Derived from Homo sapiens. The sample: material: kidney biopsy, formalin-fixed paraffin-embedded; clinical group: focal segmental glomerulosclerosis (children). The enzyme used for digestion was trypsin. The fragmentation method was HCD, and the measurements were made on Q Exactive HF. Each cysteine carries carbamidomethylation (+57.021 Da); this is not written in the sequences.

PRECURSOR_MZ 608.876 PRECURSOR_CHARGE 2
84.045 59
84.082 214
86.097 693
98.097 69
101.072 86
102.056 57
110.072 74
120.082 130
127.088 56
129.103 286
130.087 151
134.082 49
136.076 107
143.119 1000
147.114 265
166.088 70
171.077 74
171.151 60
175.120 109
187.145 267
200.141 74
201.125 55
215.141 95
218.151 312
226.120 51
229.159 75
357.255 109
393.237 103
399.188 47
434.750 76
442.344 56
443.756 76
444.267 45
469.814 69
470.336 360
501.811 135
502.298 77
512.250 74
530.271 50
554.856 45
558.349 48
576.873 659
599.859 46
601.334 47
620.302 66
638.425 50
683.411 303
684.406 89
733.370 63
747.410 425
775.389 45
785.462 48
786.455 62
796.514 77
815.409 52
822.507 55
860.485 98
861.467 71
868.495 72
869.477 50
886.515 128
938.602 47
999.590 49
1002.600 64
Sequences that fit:
1. TLK[+14.0157]IPAM[+15.9949]TIAK | medium
2. TLK[+14.0157]IP[+15.9949]AMTIAK | very low
These differ only in where the modification sits.
From protein: 60 kDa heat shock protein, mitochondrial (HSPD1, P10809)
Organism: Homo sapiens
Observed mass: 1215.737 Da
Marked peaks (top candidate):
  86.097 imm. L/I
  576.873 p-CH4SO 2+
  747.410 y_7
  470.336 b_4
  218.151 y_2
  683.411 y_7-CH4SO
  129.103 y_1-H2O
  187.145 a_2
  147.114 y_1
  84.082 imm. K-NH3
  130.087 y_1-NH3
  501.811 y_9 2+
  886.515 b_8
  357.255 b_3
  393.237 b_7 2+
  860.485 y_8
  215.141 b_2
  443.756 b_8 2+
  434.750 b_8-H2O 2+
  200.141 y_2-H2O
  868.495 b_8-H2O
  1002.600 y_9
  442.344 a_4
  822.507 b_8-CH4SO
  201.125 y_2-NH3
  638.425 b_6
  869.477 b_8-NH3
  999.590 b_9
  558.349 y_10 2+
  785.462 b_7
  938.602 y_9-CH4SO
  599.859 p-H2O 2+